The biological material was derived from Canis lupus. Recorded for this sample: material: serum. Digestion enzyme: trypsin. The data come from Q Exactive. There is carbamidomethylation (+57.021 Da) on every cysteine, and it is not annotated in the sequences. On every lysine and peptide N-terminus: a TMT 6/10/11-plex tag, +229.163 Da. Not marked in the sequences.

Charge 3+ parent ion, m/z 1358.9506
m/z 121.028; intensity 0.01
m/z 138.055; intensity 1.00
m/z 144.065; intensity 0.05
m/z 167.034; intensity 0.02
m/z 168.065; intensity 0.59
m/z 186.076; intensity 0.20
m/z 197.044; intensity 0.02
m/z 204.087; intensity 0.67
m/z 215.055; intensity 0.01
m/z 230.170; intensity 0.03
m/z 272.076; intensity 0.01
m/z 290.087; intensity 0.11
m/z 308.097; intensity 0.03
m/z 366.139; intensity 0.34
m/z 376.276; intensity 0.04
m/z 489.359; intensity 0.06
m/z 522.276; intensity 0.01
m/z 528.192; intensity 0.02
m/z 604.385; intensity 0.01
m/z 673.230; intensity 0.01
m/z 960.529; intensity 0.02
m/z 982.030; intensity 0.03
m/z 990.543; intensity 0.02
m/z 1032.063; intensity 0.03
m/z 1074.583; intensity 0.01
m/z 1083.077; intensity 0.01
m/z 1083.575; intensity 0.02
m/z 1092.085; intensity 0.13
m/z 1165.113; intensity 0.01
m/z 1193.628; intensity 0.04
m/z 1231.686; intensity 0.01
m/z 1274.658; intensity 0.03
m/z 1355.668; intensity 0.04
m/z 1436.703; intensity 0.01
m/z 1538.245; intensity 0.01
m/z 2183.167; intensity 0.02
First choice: YENLSAINNQDIK carrying about 2093 Da of N-glycan of unsettled composition, taking the precursor as the M+2 isotope peak, 90%
Fragment ions:
m/z 121.028; intensity 0.01; id none
m/z 138.055; intensity 1.00; id oxonium HexNAc fragment
m/z 144.065; intensity 0.05; id oxonium HexNAc fragment
m/z 167.034; intensity 0.02; id none
m/z 168.065; intensity 0.59; id oxonium HexNAc-2H2O
m/z 186.076; intensity 0.20; id oxonium HexNAc-H2O
m/z 197.044; intensity 0.02; id none
m/z 204.087; intensity 0.67; id oxonium HexNAc
m/z 215.055; intensity 0.01; id none
m/z 230.170; intensity 0.03; id intact tag
m/z 272.076; intensity 0.01; id none
m/z 290.087; intensity 0.11; id none
m/z 308.097; intensity 0.03; id none
m/z 366.139; intensity 0.34; id oxonium HexHexNAc
m/z 376.276; intensity 0.04; id y1
m/z 489.359; intensity 0.06; id y2
m/z 522.276; intensity 0.01; id b2
m/z 528.192; intensity 0.02; id oxonium Hex2HexNAc
m/z 604.385; intensity 0.01; id y3
m/z 673.230; intensity 0.01; id none
m/z 960.529; intensity 0.02; id y6
m/z 982.030; intensity 0.03; id none
m/z 990.543; intensity 0.02; id Y0^2
m/z 1032.063; intensity 0.03; id none
m/z 1074.583; intensity 0.01; id none
m/z 1083.077; intensity 0.01; id none
m/z 1083.575; intensity 0.02; id none
m/z 1092.085; intensity 0.13; id Y1^2
m/z 1165.113; intensity 0.01; id Y1+Fuc^2
m/z 1193.628; intensity 0.04; id Y2^2
m/z 1231.686; intensity 0.01; id y9
m/z 1274.658; intensity 0.03; id Y3^2
m/z 1355.668; intensity 0.04; id Y4^2
m/z 1436.703; intensity 0.01; id Y5^2
m/z 1538.245; intensity 0.01; id none
m/z 2183.167; intensity 0.02; id Y1